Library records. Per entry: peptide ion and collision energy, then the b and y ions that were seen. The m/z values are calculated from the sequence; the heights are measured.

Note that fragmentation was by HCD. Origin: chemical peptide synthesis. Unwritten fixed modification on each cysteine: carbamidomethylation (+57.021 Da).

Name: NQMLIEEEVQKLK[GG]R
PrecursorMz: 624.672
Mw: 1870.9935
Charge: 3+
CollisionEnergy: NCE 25
mzs: [175.119,243.109,374.149,443.285,487.233,507.806,572.328,636.849,658.436,693.391,749.933,786.494,815.453,879.483,1143.648,1272.691]
intensities: [0.03,0.27,0.08,0.01,0.03,0.01,0.05,0.18,0.01,0.36,0.51,0.02,1.00,0.03,0.01,0.01]
assignment: ["y1+","b2+","b3+","y6++","b4+","y7++","y8++","y9++","y4+","y10++","y11++","y5+","y12++","y13++","y8+","y9+"]

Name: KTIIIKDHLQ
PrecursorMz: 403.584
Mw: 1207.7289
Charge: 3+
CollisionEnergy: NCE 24
mzs: [147.076,260.160,343.234,433.758,475.295,490.300,512.246,531.837,540.824,640.341,753.425]
intensities: [1.00,0.14,0.11,0.20,0.34,0.20,0.20,0.54,0.86,0.34,0.17]
assignment: ["y1+","y2+","b3+","y7++","b8++","y8++","y4+","b9++","y9++","y5+","y6+"]

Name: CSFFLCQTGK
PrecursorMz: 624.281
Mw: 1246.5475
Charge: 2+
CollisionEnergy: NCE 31
mzs: [147.113,204.134,248.070,305.182,395.138,433.241,500.750,542.207,593.271,706.355,853.424,1000.492,1087.524]
intensities: [0.08,0.12,0.46,0.20,0.51,0.14,0.03,0.04,0.72,0.84,1.00,0.80,0.25]
assignment: ["y1+","y2+","b2+","y3+","b3+","y4+","y8++","b4+","y5+","y6+","y7+","y8+","y9+"]

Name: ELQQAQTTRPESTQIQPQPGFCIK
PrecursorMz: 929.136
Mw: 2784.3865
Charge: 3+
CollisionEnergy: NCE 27
mzs: [147.113,243.134,260.197,361.189,371.193,420.228,473.744,499.251,528.775,537.774,567.296,570.288,624.317,698.347,708.869,721.370,735.863,799.394,799.892,849.429,856.434,865.433,900.442,920.463,943.483,946.482,994.007,1044.531,1056.543,1074.540,1108.560,1110.056,1144.079,1187.624,1208.108,1272.137,1282.639,1315.683,1369.671,1470.718,1598.777,1711.861,1729.858,1839.920]
intensities: [0.03,0.04,0.02,0.02,0.10,0.08,0.19,0.06,0.09,0.04,0.02,0.11,0.02,0.04,0.01,0.62,0.04,0.04,0.12,0.02,0.12,0.08,0.01,0.09,0.07,1.00,0.07,0.18,0.20,0.11,0.23,0.03,0.26,0.09,0.18,0.05,0.02,0.01,0.02,0.04,0.03,0.04,0.01,0.05]
assignment: ["y1+","b2+","y2+","y6++","b3+","y3+","y8++","b4+","b9++","y9++","y4+","b5+","y5+","b6+","y12++","y6+","b13++","b7+","b14++","y7+","b15++","y15++","b8+","b16++","y16++","y8+","y17++","y18++","b9+","y9+","y19++","b20++","y20++","y10+","y21++","y22++","b11+","y11+","b12+","b13+","b14+","b15+","y15+","b16+"]

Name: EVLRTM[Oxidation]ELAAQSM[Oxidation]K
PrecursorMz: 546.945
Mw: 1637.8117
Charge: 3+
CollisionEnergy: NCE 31
mzs: [147.113,229.118,255.123,290.642,294.148,326.160,381.180,382.702,438.218,494.760,509.239,530.279,580.276,649.316,651.313,705.858,746.387,755.392,764.397,875.429,893.440,988.513]
intensities: [0.10,0.12,0.03,0.05,0.07,0.05,0.25,0.02,0.05,0.02,0.23,0.03,0.63,0.15,1.00,0.50,0.04,0.05,0.13,0.22,0.06,0.03]
assignment: ["y1+","b2+","y4++","y5++","y2+","y6++","y3+","y7++","b7++","b8++","y4+","b9++","y5+","y11++","y6+","y12++","b6+","y13++","y7+","b7+","y8+","b8+"]

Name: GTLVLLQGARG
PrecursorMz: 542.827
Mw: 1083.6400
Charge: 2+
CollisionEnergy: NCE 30
mzs: [159.076,232.140,272.160,301.174,303.178,357.716,360.199,371.229,407.251,463.793,484.313,488.258,597.397,601.342,714.426,813.494,926.578]
intensities: [0.04,0.05,0.23,0.02,0.03,0.03,0.32,0.25,0.02,0.01,0.09,0.47,0.02,0.77,1.00,0.36,0.07]
assignment: ["b2+","y2+","b3+","y6++","y3+","y7++","y4+","b4+","y8++","y9++","b5+","y5+","b6+","y6+","y7+","y8+","y9+"]

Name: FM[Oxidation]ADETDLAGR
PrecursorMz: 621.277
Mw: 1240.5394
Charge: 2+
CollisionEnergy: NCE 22
mzs: [232.140,295.111,303.178,366.148,416.262,481.175,531.289,547.743,610.218,632.336,711.265,761.379,826.292,876.406,939.376,947.443,1010.414,1094.478]
intensities: [0.09,0.44,0.06,0.12,0.06,0.07,0.06,0.15,0.05,0.15,0.02,0.13,0.03,0.22,0.03,1.00,0.04,0.02]
assignment: ["y2+","b2+","y3+","b3+","y4+","b4+","y5+","y10++","b5+","y6+","b6+","y7+","b7+","y8+","b8+","y9+","b9+","y10+"]

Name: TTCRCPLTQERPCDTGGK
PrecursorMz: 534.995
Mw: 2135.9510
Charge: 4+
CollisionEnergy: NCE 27
mzs: [131.081,147.113,203.103,204.134,261.156,340.136,362.203,388.663,416.859,445.205,445.711,486.905,495.728,510.232,540.249,574.262,592.282,624.786,645.626,679.308,681.328,729.854,734.314,889.402,890.415]
intensities: [0.01,0.04,0.12,0.02,0.01,0.07,0.11,0.08,0.04,0.11,0.04,0.05,0.02,0.08,0.01,0.19,0.06,0.98,1.00,0.34,0.03,0.15,0.02,0.03,0.01]
assignment: ["y3++","y1+","b2+","y2+","y3+","b5++","y4+","b6++","y11+++","b7++","y8++","y13+++","b8++","y9++","y14+++","y10++","y15+++","y11++","y16+++","y17+++","y12++","y13++","y7+","b7+","y8+"]